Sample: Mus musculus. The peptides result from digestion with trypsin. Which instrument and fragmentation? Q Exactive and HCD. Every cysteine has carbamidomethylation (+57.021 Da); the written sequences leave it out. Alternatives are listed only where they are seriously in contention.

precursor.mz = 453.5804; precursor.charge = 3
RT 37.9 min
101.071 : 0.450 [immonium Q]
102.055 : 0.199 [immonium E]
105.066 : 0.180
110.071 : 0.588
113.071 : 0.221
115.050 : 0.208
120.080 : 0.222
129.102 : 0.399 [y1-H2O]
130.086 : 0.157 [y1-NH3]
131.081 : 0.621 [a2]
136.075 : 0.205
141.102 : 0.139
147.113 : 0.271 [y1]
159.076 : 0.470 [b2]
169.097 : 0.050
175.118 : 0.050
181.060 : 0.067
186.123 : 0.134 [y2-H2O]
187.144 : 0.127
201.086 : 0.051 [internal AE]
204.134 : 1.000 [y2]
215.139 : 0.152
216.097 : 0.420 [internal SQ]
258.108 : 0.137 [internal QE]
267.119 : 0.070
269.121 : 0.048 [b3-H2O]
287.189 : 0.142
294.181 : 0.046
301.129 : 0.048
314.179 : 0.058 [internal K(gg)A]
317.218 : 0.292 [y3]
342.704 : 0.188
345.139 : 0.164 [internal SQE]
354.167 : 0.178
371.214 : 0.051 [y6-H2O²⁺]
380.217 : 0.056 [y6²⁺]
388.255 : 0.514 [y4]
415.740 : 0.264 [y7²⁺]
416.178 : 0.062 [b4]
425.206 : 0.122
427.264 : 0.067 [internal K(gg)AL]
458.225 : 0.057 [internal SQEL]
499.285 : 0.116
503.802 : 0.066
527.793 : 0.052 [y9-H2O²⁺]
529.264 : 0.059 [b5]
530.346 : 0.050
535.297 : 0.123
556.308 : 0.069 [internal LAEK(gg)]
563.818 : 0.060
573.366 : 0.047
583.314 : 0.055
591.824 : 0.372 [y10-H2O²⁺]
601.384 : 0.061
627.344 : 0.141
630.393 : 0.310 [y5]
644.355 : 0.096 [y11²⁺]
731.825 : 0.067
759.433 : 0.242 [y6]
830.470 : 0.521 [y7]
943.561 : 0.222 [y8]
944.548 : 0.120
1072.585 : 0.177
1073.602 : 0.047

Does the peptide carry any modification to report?
Yes. Modification list: a diglycine remnant of ubiquitin on K8.

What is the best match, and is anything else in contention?
ASQELAEK(gg)ALGK, high, 99%

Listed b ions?
b2, b4 and b5.

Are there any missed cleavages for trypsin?
No, none.

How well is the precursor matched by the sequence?
Error -0.6 ppm vs. calculated m/z 453.5807.